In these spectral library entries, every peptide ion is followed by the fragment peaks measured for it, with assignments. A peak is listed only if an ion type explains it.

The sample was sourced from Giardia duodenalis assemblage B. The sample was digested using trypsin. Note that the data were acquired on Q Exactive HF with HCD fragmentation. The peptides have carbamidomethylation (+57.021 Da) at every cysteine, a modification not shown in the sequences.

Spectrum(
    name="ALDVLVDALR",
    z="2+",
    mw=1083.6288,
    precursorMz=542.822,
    ms2=[(86.097, 100, "imm(L/I)"), (157.133, 95, "a2"), (158.093, 3, "y1-NH3"), (175.119, 26, "y1"), (185.128, 45, "b2"), (185.165, 6, "internal-VL-CO"), (186.129, 3, "b2 iso1"), (187.107, 18, "internal-DV-CO"), (213.159, 6, "internal-VL"), (215.103, 8, "internal-DV"), (229.118, 8, "internal-LD"), (288.204, 3, "y2"), (300.155, 66, "b3"), (328.186, 13, "internal-LDV"), (359.241, 28, "y3"), (371.229, 14, "a4"), (399.223, 15, "b4"), (474.268, 24, "y4"), (573.335, 52, "y5"), (686.419, 66, "y6"), (785.486, 25, "y7"), (900.514, 58, "y8")]
)
Assignment confidence: 99%